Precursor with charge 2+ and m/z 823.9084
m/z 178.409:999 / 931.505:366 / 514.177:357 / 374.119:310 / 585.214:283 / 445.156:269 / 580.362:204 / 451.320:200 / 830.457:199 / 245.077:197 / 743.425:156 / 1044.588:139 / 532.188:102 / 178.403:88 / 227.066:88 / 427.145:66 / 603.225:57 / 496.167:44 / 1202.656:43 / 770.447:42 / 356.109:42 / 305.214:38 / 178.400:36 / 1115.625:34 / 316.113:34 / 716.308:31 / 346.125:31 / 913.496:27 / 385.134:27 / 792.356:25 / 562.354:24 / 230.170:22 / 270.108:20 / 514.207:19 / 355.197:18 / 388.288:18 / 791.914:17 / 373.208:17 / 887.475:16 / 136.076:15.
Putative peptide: [Acetyl]-SDEASAITSYEK[TMTpro]
Confidence: 99%
PTMs: acetylation on the N-terminus and a TMTpro tag on K12
Chemical formula: C64[13C]7H112N14[15N]2O28
Monoisotopic mass: 1645.8008 Da
Cleavages seen: 10 of 11
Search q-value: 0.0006
Protein match: Protein FAM199X (FAM199X, Q6PEV8)
Residues: 2-13
Taxon: Homo sapiens
Observed mass: 1645.802 Da
Assignments:
y1 451.320
y2 580.362
y3 743.425
y4 830.457
y5 931.505
y6 1044.588
y7 1115.625
y8 1202.656
b2 245.077
b3 374.119
b4 445.156
b5 532.188
b6 603.225
b7 716.308
y2-H2O 562.354
y5-H2O 913.496
b2-H2O 227.066
b3-H2O 356.109
b4-H2O 427.145
b5-H2O 514.177
b6-H2O 585.214
a3 346.125
DEA internal 316.113
SAIT internal 373.208
immonium Y 136.076
intact tag 305.214

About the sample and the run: The sample was taken from Homo sapiens. Conditions of this sample: strain: HCT116; material: cell lysate; extract: soluble fraction after 48-58 °C heat gradient; multiplexed treatments: water control, O-acetyl-ADP-ribose, ADP-ribose, nicotinamide, NAD, AMP (1 mM each). Proteins were digested with trypsin. The peptide ions were fragmented by HCD; the mass spectrometer was Orbitrap Fusion Lumos.